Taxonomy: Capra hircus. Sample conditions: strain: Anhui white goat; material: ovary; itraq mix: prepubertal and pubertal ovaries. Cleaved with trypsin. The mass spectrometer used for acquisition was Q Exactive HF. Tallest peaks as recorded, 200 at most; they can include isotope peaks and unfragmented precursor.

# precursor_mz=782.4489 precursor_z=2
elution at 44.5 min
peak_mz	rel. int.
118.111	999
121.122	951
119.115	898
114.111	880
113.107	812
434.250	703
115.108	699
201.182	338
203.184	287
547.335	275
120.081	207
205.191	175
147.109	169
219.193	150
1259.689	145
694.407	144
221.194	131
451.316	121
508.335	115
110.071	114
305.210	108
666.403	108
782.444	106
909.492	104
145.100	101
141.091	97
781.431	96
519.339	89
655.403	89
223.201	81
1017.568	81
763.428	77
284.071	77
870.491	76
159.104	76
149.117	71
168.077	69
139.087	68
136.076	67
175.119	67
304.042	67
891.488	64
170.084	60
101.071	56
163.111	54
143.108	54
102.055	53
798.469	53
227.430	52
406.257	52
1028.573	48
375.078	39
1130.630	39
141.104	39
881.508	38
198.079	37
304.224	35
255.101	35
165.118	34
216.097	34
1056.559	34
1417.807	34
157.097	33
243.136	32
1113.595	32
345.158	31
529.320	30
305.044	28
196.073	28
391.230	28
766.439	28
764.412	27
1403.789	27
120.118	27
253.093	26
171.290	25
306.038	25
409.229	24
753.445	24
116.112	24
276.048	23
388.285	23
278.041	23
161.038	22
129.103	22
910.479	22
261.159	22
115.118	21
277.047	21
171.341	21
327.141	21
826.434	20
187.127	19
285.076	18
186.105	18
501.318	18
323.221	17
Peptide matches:
1. [+304.2054]-ELFSQFGK[+304.2054]: 99%
Calculated monoisotopic mass: 1562.8918 Da | Share of listed intensity explained: 66% | Bond coverage: 6 of 7 | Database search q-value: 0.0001 | Neutral mass: 1562.883 Da | Residues whose order the peaks leave open: S4-Q5
Ions assigned:
m/z 101.071: Q immonium
m/z 102.055: E immonium
m/z 113.107: reporter ion
m/z 114.111: reporter ion
m/z 115.108: reporter ion
m/z 115.118: reporter ion
m/z 116.112: reporter ion
m/z 118.111: reporter ion
m/z 119.115: reporter ion
m/z 120.118: reporter ion
m/z 121.122: reporter ion
m/z 305.210: tag ion
m/z 406.257: a1+
m/z 434.250: b1+
m/z 451.316: y1+
m/z 508.335: y2+
m/z 519.339: a2+
m/z 529.320: b2-H2O+
m/z 547.335: b2+
m/z 655.403: y3+
m/z 666.403: a3+
m/z 694.407: b3+
m/z 763.428: b4-H2O+
m/z 766.439: y4-NH3+
m/z 782.444: precursor++
m/z 870.491: y5+
m/z 891.488: b5-H2O+
m/z 909.492: b5+
m/z 1017.568: y6+
m/z 1056.559: b6+
m/z 1113.595: b7+
m/z 1130.630: y7+